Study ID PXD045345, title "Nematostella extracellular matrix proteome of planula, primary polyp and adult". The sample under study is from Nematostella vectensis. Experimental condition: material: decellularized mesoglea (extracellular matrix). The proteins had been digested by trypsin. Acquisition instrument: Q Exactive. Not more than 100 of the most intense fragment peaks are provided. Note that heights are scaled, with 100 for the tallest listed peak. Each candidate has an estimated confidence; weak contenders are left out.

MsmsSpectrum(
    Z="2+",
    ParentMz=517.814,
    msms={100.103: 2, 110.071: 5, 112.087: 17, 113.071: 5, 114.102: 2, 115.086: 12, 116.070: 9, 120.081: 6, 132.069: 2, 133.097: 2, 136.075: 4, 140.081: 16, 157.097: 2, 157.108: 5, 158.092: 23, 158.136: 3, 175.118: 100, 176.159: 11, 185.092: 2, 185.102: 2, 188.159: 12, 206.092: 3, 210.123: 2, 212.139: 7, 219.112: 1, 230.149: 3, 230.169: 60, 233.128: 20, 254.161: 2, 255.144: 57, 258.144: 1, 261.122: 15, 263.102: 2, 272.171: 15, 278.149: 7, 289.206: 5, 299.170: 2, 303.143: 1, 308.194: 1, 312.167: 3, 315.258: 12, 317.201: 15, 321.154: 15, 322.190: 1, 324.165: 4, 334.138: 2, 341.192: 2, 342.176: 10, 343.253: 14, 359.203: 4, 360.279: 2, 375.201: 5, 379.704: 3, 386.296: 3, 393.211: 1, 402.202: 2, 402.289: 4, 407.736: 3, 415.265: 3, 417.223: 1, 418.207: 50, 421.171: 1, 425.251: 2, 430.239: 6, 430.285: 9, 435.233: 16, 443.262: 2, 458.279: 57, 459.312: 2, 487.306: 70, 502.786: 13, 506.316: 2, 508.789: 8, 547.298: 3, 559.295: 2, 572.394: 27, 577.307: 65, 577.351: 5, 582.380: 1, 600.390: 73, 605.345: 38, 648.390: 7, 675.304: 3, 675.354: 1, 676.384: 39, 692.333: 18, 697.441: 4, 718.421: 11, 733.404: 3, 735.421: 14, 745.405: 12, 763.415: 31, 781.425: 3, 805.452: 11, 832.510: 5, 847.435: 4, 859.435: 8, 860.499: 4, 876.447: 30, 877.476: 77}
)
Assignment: [TMT6plex]-SLGIPYR
Match confidence: good
Close rivals: nothing close
Mods: a TMT 6/10/11-plex tag on the N-terminus | Formula: C45[13C]4H80N11[15N]O12 | Monoisotopic mass: 1033.6123 Da | Explained intensity: 40% | Bond coverage: 6 of 6 | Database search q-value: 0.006
Marked peaks: 112.087 imm R-NH3; 136.075 imm Y; 157.108 y1-H2O; 158.092 y1-NH3; 175.118 y1; 230.169 tag ion; 289.206 a1; 317.201 b1; 321.154 y2-NH3; 402.289 a2; 417.223 y3-H2O; 418.207 y3-NH3; 430.285 b2; 435.233 y3; 459.312 a3; 487.306 b3; 572.394 a4; 582.380 b4-H2O; 600.390 b4; 697.441 b5; 718.421 y6; 832.510 a6; 860.499 b6